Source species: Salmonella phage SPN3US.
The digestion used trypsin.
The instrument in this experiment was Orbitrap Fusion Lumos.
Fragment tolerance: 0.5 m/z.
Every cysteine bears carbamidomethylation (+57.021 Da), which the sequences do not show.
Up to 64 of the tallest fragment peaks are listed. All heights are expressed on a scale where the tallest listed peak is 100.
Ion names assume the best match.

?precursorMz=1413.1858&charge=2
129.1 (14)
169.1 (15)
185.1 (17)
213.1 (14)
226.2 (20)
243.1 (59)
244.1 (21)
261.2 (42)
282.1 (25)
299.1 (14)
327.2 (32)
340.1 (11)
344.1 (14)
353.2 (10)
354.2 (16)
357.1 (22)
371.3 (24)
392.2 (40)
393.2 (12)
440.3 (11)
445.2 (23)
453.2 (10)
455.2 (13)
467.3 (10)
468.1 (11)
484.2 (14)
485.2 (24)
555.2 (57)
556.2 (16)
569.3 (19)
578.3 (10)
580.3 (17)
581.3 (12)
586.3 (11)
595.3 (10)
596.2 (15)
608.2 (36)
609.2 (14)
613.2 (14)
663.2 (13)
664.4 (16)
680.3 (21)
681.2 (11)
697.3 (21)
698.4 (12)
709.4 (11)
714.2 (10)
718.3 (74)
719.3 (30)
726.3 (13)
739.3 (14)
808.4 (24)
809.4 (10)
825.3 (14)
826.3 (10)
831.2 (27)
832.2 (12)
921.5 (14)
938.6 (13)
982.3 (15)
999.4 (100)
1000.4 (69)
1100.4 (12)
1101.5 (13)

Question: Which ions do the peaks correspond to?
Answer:
y_2	261.2
y_3	392.2
y_4	555.2
y_5	718.3
y_6	831.2
y_8	999.4
y_9	1100.4
b_2	213.1
b_3	327.2
b_4	455.2
b_5	569.3
b_6	697.3
b_7	825.3
b_8	938.6
y_1-H2O	129.1
y_2-H2O	243.1
b_6-NH3	680.3
b_7-NH3	808.4
b_8-NH3	921.5
a_2	185.1
a_3	299.1
y_3 iso1	393.2
y_4 iso1	556.2
b_6-NH3 iso1	681.2
b_6 iso1	698.4
y_5 iso1	719.3
b_7-NH3 iso1	809.4
y_6 iso1	832.2
y_8 iso1	1000.4

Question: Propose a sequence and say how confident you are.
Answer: VINQNQQLMDDLGANATPAIYYMNK
Probability: 99%

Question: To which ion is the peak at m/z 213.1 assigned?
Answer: m/z 213.1 corresponds to b_2, i.e. the first 2 residues (VI), charge 1+.

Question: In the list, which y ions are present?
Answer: y2, y3, y4, y5, y6, y8 and y9.

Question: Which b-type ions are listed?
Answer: b2, b3, b4, b5, b6, b7 and b8.